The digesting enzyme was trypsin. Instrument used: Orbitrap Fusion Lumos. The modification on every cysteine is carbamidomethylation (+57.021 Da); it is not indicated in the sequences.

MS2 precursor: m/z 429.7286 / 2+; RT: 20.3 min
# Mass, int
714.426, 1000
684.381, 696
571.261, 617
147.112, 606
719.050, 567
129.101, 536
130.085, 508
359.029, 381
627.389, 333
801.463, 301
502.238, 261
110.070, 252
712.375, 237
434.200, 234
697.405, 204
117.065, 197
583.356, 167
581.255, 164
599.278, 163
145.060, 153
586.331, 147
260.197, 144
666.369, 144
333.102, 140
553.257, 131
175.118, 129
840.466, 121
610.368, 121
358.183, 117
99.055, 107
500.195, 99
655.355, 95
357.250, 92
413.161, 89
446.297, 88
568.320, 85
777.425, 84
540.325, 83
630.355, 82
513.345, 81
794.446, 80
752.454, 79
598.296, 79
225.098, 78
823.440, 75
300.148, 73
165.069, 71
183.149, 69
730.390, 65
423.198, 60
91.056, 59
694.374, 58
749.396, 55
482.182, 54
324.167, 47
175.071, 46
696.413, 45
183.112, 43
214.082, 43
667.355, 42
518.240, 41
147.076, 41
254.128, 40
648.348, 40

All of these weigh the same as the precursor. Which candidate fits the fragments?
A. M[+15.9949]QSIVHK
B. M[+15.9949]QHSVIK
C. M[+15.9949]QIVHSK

B = M[+15.9949]QHSVIK. Matched b and y ions by option: 2 for A, 6 for B and 2 for C.

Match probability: 99%
Fragment ions: y1 = 147.112; y1-H2O = 129.101; y1-NH3 = 130.085; H immonium = 110.070; y5 = 583.356; b5-H2O = 581.255; y2 = 260.197; b4 = 500.195; b3 = 413.161; y4 = 446.297; b4-H2O = 482.182; int. HSV = 324.167; b6-CH4SO = 648.348